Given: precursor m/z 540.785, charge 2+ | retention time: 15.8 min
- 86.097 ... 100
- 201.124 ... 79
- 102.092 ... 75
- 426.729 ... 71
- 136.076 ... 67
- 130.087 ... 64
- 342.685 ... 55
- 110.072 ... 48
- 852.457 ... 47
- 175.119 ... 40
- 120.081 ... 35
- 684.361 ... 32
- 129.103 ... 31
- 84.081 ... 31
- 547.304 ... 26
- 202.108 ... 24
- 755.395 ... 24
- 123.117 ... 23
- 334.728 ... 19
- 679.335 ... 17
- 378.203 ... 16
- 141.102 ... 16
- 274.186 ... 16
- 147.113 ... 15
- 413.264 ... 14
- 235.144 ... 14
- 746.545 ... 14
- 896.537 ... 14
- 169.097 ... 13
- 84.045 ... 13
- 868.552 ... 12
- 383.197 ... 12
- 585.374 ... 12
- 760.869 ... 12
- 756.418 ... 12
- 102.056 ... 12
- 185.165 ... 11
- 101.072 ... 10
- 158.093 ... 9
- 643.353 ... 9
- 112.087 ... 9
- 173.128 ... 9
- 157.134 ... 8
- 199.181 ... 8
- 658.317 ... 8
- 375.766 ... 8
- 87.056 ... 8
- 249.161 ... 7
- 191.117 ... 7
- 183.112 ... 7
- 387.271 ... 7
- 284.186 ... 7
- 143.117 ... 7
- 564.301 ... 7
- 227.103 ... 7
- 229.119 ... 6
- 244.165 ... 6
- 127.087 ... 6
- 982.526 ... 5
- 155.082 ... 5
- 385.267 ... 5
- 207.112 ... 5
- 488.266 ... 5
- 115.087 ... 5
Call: DLPAHC[+57.0215]LVR (99%)
PTMs: carbamidomethylation on C6
Elemental formula: C46H77N15O13S
Theoretical neutral mass: 1079.5546 Da
Intensity explained: 46%
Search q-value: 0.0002
Measured neutral mass: 1079.555 Da
Fragment ions: 175.119 -> y1, 274.186 -> y2, 387.271 -> y3, 547.304 -> y4, 684.361 -> y5, 342.685 -> y5++, 755.395 -> y6, 378.203 -> y6++, 852.457 -> y7, 426.729 -> y7++, 229.119 -> b2, 158.093 -> y1-NH3, 201.124 -> a2, 141.102 -> internal PA-CO, 169.097 -> internal PA, 86.097 -> L/I immonium, 110.072 -> H immonium, 112.087 -> R-NH3 immonium

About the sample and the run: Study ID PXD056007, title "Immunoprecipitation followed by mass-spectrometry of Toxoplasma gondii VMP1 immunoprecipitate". Origin (species): Toxoplasma gondii RH. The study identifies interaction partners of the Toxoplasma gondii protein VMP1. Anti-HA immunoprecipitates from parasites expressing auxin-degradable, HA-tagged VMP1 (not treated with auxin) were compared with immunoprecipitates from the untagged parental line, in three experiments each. Sample conditions: strain: RH TIR1; material: tachyzoites grown in human foreskin fibroblasts; genotype: VMP1 auxin-inducible degron, HA-tagged; treatment: no auxin (IAA); time: 48 h post-infection; extract: anti-HA immunoprecipitate. Cleaved with trypsin. Fragmentation: HCD; instrument: Q Exactive HF.